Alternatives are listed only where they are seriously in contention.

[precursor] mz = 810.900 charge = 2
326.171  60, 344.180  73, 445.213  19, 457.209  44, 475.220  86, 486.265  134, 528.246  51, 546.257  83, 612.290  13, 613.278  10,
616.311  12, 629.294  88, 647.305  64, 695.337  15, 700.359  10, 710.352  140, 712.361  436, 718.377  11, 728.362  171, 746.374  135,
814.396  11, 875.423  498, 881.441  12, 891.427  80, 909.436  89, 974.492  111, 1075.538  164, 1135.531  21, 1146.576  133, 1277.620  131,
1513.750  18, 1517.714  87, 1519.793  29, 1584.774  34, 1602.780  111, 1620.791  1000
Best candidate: EK[+86.0368]MATVYPEPQNK
Confidence in the match: 85%
Modified residues: hydroxyisobutyrylation on K2
Calculated monoisotopic mass: 1619.7865 Da
Matched intensity: 88%
Cleavages seen: 7 of 12
Protein: NADP-dependent malic enzyme (Me1, P06801)
Neutral mass: 1619.785 Da
Residues the ladder does not order: E1-K2, P8-E9, P10-K13
Assignments:
486.265  y4
712.361  y6 +PE
875.423  y7 +Y
974.492  y8 +V
1075.538  y9 +T
1146.576  y10 +A
1277.620  y11 +M
344.180  b2 +EK[+86.0368]
475.220  b3 +M
546.257  b4 +A
647.305  b5 +T
746.374  b6 +V
909.436  b7 +Y
1135.531  b9 +PE
695.337  y6-NH3
326.171  b2-H2O
457.209  b3-H2O
528.246  b4-H2O
629.294  b5-H2O
728.362  b6-H2O
891.427  b7-H2O
718.377  a6
881.441  a7
1620.791  p

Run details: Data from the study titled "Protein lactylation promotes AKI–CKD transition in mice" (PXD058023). In terms of species, the sample is from Mus musculus. The sample: material: kidney. Protease for the digest: trypsin. Note that the instrument was timsTOF Pro. Peaks come from MaxQuant's processed lists, in which most multiply charged fragments are given as 1+.